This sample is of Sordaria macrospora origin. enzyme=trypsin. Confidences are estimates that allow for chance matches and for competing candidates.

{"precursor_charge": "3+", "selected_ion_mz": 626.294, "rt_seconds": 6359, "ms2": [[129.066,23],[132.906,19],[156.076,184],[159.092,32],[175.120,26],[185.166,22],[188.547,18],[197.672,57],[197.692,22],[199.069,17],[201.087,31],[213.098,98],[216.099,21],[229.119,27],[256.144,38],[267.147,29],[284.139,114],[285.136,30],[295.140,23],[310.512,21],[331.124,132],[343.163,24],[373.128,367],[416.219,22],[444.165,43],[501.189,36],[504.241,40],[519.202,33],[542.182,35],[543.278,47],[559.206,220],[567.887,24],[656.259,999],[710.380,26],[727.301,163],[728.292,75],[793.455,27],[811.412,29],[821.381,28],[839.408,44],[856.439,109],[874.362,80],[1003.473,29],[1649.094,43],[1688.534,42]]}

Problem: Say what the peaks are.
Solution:
- y1, 156.076
- y2, 213.098
- y3, 373.128
- y4, 559.206
- y5, 656.259
- y6, 727.301
- y7, 874.362
- b2, 216.099
- b3, 331.124
- b5, 543.278
- b8, 856.439
- b2-NH3, 199.069
- b8-NH3, 839.408
- internal AE, 201.087
- internal DI, 229.119
- internal PW-CO, 256.144
- internal PW, 284.139
- internal NDI, 343.163
- internal PWC(+57.02), 444.165
- internal PWC(+57.02)G, 501.189
- immonium W, 159.092

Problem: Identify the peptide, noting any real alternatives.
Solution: TNDIVLAEFFAPWC(+57.02)GH
Confidence: firm, 99%